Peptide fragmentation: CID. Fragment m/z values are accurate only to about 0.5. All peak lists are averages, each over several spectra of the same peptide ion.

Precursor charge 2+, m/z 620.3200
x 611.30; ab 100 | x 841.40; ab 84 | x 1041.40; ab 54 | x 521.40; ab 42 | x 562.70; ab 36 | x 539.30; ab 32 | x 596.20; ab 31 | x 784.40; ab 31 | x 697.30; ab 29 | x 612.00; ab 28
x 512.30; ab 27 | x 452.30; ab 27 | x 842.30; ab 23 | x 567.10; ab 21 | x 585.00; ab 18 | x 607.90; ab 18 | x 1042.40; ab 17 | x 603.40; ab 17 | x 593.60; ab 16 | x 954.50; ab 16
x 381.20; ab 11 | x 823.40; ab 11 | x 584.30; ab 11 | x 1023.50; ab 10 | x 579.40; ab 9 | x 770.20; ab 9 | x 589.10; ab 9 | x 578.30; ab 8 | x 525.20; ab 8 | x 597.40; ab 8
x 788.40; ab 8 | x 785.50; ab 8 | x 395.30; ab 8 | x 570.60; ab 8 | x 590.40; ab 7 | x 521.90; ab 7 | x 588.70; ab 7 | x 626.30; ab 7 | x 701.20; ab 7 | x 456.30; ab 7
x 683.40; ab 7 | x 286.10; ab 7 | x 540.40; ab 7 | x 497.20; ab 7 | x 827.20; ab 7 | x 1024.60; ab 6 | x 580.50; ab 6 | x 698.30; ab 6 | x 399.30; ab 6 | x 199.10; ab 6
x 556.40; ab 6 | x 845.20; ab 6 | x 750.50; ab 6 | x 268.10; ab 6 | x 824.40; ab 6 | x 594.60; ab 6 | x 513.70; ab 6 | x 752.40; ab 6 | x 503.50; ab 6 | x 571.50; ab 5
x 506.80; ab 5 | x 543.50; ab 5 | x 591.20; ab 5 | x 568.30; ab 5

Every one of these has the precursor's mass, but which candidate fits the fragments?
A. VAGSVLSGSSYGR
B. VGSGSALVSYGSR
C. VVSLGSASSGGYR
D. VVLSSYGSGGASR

The answer is C. b and y ions that find a matching peak: 5 for A, 1 for B, 19 for C and 8 for D.

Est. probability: 0.99
Explained peaks:
611.30	precursor-H2O^2
841.40	y9
1041.40	y11
521.40	y11^2
539.30	y5
784.40	y8
697.30	y7
512.30	y11-H2O^2
452.30	y4
842.30	y9 M+1
1042.40	y11 M+1
954.50	y10
381.20	b4-H2O
823.40	y9-H2O
1023.50	y11-H2O
788.40	b9
785.50	y8 M+1
395.30	y3
626.30	y6
456.30	b5
683.40	b8-H2O
286.10	b3
540.40	y5 M+1
698.30	y7 M+1
399.30	b4
199.10	b2
268.10	b3-H2O